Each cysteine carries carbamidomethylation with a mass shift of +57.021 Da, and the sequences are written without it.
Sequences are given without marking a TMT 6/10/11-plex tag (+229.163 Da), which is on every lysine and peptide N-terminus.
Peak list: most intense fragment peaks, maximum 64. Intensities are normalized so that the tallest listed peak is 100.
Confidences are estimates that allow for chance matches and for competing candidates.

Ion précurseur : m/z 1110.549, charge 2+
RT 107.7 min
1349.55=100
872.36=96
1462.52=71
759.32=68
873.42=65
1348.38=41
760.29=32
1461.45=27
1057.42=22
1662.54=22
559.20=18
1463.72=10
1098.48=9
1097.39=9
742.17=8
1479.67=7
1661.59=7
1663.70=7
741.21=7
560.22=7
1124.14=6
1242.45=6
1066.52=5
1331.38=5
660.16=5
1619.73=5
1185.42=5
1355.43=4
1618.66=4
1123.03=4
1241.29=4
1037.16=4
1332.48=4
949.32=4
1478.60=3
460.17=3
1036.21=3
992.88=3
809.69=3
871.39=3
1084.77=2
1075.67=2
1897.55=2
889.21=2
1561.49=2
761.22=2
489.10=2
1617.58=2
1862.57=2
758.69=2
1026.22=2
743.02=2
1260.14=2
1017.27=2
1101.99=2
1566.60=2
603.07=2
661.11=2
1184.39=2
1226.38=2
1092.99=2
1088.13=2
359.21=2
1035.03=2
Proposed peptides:
#1 ETVTVLPGASFFSSDESFA (99%)
PTMs: only the fixed ones
Chemical formula: C98[13C]4H151N20[15N]O34
Monoisotopic mass: 2219.0837 Da
Species: Mus musculus
Neutral mass: 2219.083 Da
Termini: one end was not made by the enzyme
Residues whose order the peaks leave open: E1-T2, P7-A9, S13-A19
Peak labels: 742.17 y7 | 889.21 y8 | 1036.21 y9 | 1348.38 y13 | 1461.45 y14 | 1661.59 y16 | 460.17 b2 | 559.20 b3 | 660.16 b4 | 759.32 b5 | 872.36 b6 | 1097.39 b9 | 1184.39 b10 | 1478.60 b12 | 741.21 b5-H2O | 560.22 b3 13C | 661.11 b4 13C | 743.02 y7 13C | 760.29 b5 13C | 873.42 b6 13C

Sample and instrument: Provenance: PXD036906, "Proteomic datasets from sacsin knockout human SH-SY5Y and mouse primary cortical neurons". Origin (species): Mus musculus. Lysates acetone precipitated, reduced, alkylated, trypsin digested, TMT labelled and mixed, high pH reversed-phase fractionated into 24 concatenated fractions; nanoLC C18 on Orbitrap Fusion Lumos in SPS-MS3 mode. Enzyme used for proteolysis: trypsin. Acquired with CID fragmentation. Fragment tolerance: 0.5 m/z.